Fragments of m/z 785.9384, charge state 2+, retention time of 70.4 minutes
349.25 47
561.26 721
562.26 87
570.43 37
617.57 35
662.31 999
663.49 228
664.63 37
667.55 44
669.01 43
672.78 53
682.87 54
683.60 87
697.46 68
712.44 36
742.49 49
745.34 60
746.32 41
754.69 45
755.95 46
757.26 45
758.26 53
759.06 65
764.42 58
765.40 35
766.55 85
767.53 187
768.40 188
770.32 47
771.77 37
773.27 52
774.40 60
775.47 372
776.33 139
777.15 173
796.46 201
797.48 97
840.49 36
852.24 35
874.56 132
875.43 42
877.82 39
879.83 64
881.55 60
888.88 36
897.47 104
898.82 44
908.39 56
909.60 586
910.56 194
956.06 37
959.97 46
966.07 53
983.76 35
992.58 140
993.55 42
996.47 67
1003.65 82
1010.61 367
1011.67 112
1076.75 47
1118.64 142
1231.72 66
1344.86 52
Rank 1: LILIDEVLTPDSSR
Conf.: 99%
Mods: none; Bonds covered: 9 of 13; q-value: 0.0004; Order not shown by the fragments: P10-D11, S12-R14
Fragment matches: 349.25 -> y3 | 561.26 -> y5 | 662.31 -> y6 | 775.47 -> y7 | 874.56 -> y8 | 1003.65 -> y9 | 1118.64 -> y10 | 1231.72 -> y11 | 1344.86 -> y12 | 697.46 -> b6 | 796.46 -> b7 | 909.60 -> b8 | 1010.61 -> b9 | 992.58 -> b9-H2O | 777.15 -> p-H2O 2+ | 562.26 -> y5 M+1 | 663.49 -> y6 M+1 | 776.33 -> y7 M+1 | 797.48 -> b7 M+1 | 875.43 -> y8 M+1 | 910.56 -> b8 M+1 | 993.55 -> b9-H2O M+1 | 1011.67 -> b9 M+1

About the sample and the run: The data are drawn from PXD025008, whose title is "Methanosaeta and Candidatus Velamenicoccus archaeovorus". Experimental condition: run type: fraction series; organism: Methanosaeta and Candidatus Velamenicoccus archaeovorus (enrichment culture); material: cells; medium: methanogenic medium with limonene as carbon source; fraction: gel slice 01. Proteins were subjected to digestion with trypsin. Acquisition details: instrument LTQ Orbitrap Velos, fragmentation CID. Fragments were measured at unit resolution, so match them within 0.5 m/z.